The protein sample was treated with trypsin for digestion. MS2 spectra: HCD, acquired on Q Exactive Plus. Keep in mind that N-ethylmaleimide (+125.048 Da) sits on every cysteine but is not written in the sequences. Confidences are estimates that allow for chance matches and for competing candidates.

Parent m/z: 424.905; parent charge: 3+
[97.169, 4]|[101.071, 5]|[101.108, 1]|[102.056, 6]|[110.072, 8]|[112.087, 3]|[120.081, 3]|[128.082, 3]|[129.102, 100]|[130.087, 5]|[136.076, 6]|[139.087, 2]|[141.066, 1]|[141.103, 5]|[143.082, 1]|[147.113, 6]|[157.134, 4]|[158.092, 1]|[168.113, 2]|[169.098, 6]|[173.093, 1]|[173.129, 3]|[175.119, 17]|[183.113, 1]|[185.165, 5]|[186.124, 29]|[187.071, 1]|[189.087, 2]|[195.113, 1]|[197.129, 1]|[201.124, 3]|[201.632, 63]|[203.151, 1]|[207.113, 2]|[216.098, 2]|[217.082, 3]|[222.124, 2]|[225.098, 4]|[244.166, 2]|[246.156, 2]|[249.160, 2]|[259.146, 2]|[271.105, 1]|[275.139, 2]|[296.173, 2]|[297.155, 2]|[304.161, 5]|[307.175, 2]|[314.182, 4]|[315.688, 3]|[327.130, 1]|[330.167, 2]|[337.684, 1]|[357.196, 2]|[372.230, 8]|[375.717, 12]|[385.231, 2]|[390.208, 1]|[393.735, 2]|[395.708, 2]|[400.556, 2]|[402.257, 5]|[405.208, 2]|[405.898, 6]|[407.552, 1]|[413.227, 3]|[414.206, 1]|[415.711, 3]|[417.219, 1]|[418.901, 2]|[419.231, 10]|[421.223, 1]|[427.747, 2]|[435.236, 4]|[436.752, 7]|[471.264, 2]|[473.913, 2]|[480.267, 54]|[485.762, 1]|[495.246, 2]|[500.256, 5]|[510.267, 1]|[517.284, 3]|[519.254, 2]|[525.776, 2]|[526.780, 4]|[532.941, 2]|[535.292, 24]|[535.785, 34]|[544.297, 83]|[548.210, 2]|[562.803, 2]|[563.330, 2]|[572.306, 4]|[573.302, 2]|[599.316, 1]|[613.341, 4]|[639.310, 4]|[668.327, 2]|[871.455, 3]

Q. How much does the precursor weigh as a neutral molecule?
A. Computed: 1271.693 Da. Method: (m/z − 1.00728) × 3.

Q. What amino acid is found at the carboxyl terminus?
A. Arginine, symbol R.

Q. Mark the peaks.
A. 175.12 y_1, 402.26 y_3, 201.63 y_3++, 517.28 y_4, 259.15 y_4++, 315.69 y_5++, 372.23 y_6++, 436.75 y_7++, 480.27 y_8++, 544.30 y_9++, 405.90 y_10+++, 186.12 b_2, 314.18 b_3, 871.46 b_8, 158.09 y_1-NH3, 385.23 y_3-NH3, 500.26 y_4-NH3, 613.34 y_5-NH3, 307.18 y_5-NH3++, 427.75 y_7-H2O++, 471.26 y_8-H2O++, 535.29 y_9-H2O++, 535.79 y_9-NH3++, 168.11 b_2-H2O, 169.10 b_2-NH3, 296.17 b_3-H2O, 297.16 b_3-NH3, 418.90 precursor-H2O+++, 419.23 precursor-NH3+++, 187.07 DA internal, 189.09 SE-CO internal, 216.10 QS internal, 217.08 SE internal, 330.17 SEL internal, 101.07 imm. Q, 101.11 imm. K, 102.06 imm. E, 112.09 imm. R-NH3

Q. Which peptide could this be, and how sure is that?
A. GKQSELLDARR
Posterior probability: 99%
Next best: none